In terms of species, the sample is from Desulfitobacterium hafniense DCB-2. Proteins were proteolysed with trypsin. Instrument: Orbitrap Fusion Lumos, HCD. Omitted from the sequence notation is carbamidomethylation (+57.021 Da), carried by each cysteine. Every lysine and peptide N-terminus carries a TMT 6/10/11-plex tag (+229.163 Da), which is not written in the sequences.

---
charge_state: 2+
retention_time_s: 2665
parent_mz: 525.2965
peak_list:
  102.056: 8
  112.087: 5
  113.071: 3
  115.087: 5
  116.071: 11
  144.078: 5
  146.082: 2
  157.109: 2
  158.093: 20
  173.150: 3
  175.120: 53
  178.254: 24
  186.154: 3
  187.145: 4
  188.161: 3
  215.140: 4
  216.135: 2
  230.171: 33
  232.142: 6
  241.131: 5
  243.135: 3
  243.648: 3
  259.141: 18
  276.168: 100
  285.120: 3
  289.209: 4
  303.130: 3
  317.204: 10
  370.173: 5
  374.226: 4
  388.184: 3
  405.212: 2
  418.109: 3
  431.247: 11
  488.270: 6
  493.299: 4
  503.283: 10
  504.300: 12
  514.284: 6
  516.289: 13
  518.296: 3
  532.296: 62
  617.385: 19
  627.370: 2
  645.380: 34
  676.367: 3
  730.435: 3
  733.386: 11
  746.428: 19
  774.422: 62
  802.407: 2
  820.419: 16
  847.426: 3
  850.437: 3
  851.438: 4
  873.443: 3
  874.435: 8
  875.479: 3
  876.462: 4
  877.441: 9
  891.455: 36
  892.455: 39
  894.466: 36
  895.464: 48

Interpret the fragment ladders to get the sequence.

Precursor (2+) at m/z 525.2965: neutral mass 1048.578 Da.

From the C-terminus, the y series, with water plus one proton (19.018) as its origin:
y1 175.120: +156.102 = R
y2 276.168: +101.048 = T
y3 405.212: +129.044 = E
y4 518.296: +113.084 = L/I
y6 676.367: +158.071 = a gap that could be A + S, or G + T
y7 733.386: +57.019 = G
Spacing between the final y ion and MH+: 316.20 = S with the terminal +229.16

b series read N-terminus first; origin at a proton (1.007):
b1 317.204: +316.197 = S with the terminal +229.16
b2 374.226: +57.022 = G
b3 431.247: +57.021 = G
b4 532.296: +101.049 = T
b5 645.380: +113.084 = L/I
b6 774.422: +129.042 = E
b7 875.479: +101.057 = T
What is left from the last b ion to MH+ less water: 156.10 = R

matched_peptide = SGGTIETR; calculated_mass = 1048.572 Da. Caveat: nothing in these steps tells L from I.

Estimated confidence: firm
Peaks accounted for: [(175.120, "y1 +R"), (276.168, "y2 +T"), (405.212, "y3 +E"), (518.296, "y4 +I"), (676.367, "y6 +GT"), (733.386, "y7 +G"), (317.204, "b1 +S"), (374.226, "b2 +G"), (431.247, "b3 +G"), (532.296, "b4 +T"), (645.380, "b5 +I"), (774.422, "b6 +E"), (875.479, "b7 +T"), (157.109, "y1-H2O"), (158.093, "y1-NH3"), (259.141, "y2-NH3"), (388.184, "y3-NH3"), (514.284, "b4-H2O"), (627.370, "b5-H2O"), (289.209, "a1"), (504.300, "a4"), (617.385, "a5"), (746.428, "a6"), (516.289, "precursor-H2O²⁺"), (187.145, "internal TI-CO"), (215.140, "internal TI"), (243.135, "internal IE"), (102.056, "imm(E)"), (112.087, "imm(R-NH3)"), (230.171, "tag ion")]